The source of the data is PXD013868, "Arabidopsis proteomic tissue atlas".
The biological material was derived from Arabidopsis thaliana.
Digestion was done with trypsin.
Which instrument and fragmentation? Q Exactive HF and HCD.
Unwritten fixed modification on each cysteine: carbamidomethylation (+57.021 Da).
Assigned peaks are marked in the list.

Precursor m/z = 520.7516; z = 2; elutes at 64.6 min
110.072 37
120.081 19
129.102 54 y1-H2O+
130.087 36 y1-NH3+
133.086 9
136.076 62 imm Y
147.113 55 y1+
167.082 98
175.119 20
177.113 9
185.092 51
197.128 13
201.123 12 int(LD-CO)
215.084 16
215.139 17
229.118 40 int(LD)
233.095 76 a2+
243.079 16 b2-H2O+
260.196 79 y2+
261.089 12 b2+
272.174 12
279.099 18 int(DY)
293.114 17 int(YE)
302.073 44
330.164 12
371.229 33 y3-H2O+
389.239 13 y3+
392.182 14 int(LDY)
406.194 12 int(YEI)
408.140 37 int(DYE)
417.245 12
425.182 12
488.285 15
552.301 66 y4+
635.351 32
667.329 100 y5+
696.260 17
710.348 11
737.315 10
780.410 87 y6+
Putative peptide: EMLDYEIK (99%)
Modifications: none | Elemental formula: C46H73N9O16S | Monoisotopic mass: 1039.4896 Da | Share of listed intensity explained: 64% | Bond coverage: 6 of 7 | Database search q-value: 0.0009 | Measured neutral mass: 1039.489 Da | Order not shown by the fragments: E1-M2